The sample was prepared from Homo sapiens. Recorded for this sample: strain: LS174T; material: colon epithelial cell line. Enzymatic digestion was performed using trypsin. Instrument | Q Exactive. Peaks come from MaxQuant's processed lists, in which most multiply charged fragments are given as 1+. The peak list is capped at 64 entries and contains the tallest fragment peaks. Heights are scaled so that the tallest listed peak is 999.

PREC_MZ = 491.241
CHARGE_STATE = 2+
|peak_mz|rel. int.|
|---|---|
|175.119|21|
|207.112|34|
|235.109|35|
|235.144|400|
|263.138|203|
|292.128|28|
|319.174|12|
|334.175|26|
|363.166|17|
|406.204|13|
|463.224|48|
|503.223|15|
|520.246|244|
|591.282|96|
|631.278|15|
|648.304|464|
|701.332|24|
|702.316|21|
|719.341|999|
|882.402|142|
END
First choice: VYAGAGGSGSR (confidence 0.99)
Mods: none | Monoisotopic mass: 980.4676 Da | Matched intensity: 100% | Bonds covered: 9 of 10 | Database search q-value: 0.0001 | Protein match: Keratin, type I cytoskeletal 18 (KRT18, P05783) | Taxon: Homo sapiens | Neutral mass: 980.467 Da | Termini: one end was not made by the enzyme
What each peak is:
mz,ion
175.119,y1
207.112,YA-CO internal
235.109,YA internal
235.144,a2
263.138,b2
292.128,YAG internal
319.174,y3
334.175,b3
363.166,YAGA internal
406.204,y4
463.224,y5
503.223,y6-NH3
520.246,y6
591.282,y7
631.278,y8-NH3
648.304,y8
701.332,y9-H2O
702.316,b9-H2O
719.341,y9
882.402,y10